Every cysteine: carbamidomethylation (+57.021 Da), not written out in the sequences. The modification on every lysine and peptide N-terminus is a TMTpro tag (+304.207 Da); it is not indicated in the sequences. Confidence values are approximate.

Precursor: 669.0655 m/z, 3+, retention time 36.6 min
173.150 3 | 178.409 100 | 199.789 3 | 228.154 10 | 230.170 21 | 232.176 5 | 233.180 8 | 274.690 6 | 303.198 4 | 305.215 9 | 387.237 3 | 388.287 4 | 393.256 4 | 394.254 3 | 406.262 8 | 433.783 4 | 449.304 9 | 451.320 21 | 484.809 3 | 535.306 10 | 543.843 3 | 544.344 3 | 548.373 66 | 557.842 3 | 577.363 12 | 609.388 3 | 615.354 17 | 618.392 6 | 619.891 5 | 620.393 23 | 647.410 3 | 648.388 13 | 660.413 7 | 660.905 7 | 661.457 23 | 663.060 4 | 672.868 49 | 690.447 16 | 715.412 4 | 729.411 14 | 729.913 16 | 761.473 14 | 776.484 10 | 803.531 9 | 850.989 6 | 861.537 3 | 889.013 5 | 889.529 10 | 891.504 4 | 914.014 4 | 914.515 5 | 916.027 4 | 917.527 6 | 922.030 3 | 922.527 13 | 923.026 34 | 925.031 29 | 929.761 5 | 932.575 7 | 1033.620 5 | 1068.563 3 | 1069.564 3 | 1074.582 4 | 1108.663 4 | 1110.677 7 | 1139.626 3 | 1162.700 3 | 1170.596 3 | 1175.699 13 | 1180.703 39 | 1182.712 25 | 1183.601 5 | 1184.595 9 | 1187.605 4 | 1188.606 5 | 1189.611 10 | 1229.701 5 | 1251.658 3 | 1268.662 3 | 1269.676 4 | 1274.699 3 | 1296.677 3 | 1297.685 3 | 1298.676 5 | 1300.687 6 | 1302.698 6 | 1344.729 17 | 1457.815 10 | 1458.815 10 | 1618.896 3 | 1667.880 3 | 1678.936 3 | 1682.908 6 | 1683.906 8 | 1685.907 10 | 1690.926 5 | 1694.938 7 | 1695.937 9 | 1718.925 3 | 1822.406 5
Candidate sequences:
1. KETFDDLPK (prob. 99%)
PTMs: only the fixed ones
Share of listed intensity explained: 30%
Cleavages seen: 7 of 8
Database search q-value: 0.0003
Observed mass: 2004.175 Da
Assignments: y2 2+ at 274.690, whole tag at 305.215, b2 2+ at 433.783, y1 at 451.320, y2 at 548.373, b4 2+ at 557.842, b5 2+ at 615.354, y3 at 661.457, parent-H2O 3+ at 663.060, b6 2+ at 672.868, b7 2+ at 729.411, b7 2+ iso1 at 729.913, y4 at 776.484, y5 at 891.504, y7 at 1139.626, b5 at 1229.701, y8 at 1268.662, y8 iso1 at 1269.676, b6 at 1344.729, b7 at 1457.815, b7 iso1 at 1458.815

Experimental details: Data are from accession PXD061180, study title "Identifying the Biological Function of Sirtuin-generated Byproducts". Source organism: Homo sapiens. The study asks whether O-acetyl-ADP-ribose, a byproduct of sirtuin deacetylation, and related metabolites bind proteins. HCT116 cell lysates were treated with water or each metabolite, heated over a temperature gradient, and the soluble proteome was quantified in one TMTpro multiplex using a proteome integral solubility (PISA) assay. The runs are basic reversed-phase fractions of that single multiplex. Experimental condition: strain: HCT116; material: cell lysate; extract: soluble fraction after 48-58 °C heat gradient; multiplexed treatments: water control, O-acetyl-ADP-ribose, ADP-ribose, nicotinamide, NAD, AMP (1 mM each). The proteins were cleaved with trypsin. Acquisition details: instrument Orbitrap Fusion Lumos, fragmentation HCD.